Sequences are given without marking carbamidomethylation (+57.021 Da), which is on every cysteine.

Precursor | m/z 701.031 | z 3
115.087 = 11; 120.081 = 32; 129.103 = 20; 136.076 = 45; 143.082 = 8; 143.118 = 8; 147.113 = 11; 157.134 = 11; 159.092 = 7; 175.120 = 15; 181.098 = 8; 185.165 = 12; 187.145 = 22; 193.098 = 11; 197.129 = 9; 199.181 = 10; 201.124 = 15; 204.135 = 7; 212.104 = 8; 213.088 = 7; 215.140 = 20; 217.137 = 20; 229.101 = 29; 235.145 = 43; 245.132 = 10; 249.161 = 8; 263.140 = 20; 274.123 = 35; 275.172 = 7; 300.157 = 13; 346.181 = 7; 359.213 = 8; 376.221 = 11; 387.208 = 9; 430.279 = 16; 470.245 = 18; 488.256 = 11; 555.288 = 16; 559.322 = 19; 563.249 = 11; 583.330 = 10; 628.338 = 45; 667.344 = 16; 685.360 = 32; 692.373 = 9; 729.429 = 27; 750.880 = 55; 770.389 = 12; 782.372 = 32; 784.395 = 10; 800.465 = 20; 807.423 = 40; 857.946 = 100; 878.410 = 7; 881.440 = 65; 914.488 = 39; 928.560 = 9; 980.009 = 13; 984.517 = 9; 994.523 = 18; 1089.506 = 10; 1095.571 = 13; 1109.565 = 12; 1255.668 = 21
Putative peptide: AAMLTIMNPDDKAGLEAALR
Confidence: 0.75
Peak assignments: {"y1": 175.12, "y4": 430.28, "y5": 559.32, "y7": 729.43, "y8": 800.47, "y9": 928.56, "y12": 1255.67, "y12^2+": 628.34, "y13^2+": 685.36, "y14^2+": 750.88, "y15^2+": 807.42, "y16^2+": 857.95, "y17^2+": 914.49, "y18^2+": 980.01, "b2": 143.08, "b3": 274.12, "b4": 387.21, "b5": 488.26, "b5-H2O": 470.25, "b6-H2O": 583.33, "a2": 115.09, "a4": 359.21, "internal-LT-CO": 187.15, "internal-LT-H2O": 197.13, "internal-NP": 212.10, "internal-PD": 213.09, "internal-LT": 215.14, "internal-ML-CO": 217.14, "internal-ML": 245.13, "internal-GLE": 300.16, "internal-MLT": 346.18}

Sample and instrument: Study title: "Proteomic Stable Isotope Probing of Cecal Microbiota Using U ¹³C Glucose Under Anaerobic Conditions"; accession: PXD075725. Recorded for this sample: organism: mouse cecal microbiota; treatment: 100% U-13C glucose labelling; medium: deoxygenated M9 medium with 0.3 g/L sodium thioglycolate; setting: anaerobic incubation. Digestion of the proteins employed trypsin. MS/MS on Orbitrap Fusion Lumos, fragmentation by HCD.